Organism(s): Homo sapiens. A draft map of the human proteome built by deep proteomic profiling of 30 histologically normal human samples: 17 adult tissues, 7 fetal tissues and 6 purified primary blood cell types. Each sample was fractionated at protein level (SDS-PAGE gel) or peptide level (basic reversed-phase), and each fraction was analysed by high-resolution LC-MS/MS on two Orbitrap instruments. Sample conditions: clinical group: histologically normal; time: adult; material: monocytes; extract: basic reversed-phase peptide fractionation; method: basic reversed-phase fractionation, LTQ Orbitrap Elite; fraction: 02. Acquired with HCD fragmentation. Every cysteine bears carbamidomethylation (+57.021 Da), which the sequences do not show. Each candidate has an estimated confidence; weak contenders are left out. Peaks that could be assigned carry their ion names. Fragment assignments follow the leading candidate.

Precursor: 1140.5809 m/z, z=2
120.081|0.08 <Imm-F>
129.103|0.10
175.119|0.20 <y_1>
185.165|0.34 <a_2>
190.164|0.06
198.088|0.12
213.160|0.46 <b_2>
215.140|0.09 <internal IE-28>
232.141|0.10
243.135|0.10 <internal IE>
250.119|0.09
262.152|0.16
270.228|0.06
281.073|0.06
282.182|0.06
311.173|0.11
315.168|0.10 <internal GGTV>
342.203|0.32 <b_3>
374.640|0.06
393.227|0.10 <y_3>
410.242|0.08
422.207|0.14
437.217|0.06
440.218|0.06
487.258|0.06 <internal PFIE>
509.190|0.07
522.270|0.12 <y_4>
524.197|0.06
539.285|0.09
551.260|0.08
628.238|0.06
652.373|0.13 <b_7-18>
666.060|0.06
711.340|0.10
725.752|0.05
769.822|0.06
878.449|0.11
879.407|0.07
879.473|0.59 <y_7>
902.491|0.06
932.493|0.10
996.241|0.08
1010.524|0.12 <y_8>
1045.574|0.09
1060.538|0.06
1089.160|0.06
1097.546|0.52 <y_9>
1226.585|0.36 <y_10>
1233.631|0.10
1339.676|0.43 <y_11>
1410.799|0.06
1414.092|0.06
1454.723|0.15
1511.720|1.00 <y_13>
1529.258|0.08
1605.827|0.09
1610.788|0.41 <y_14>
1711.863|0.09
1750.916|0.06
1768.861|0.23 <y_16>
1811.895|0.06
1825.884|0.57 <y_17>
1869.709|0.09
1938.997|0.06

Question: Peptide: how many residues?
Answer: It has 21 residues.

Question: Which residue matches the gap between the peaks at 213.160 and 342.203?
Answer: Delta = 129.043; match: glutamate (E) (residue mass 129.043).

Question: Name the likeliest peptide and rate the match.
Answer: VIELGGTVGDIESMPFIEAFR
Assignment confidence: almost certain, 99%

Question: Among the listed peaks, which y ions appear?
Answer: y1, y3, y4, y7, y8, y9, y10, y11, y13, y14, y16 and y17.

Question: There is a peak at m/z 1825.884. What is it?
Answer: m/z 1825.884 corresponds to y_17, i.e. the last 17 residues (GGTVGDIESMPFIEAFR), charge 1+.

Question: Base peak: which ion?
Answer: Peak m/z 1511.720 -> y_13: the last 13 residues (GDIESMPFIEAFR), charge 1+.

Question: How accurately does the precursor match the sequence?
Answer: Calc. m/z 1140.5827, error -1.5 ppm.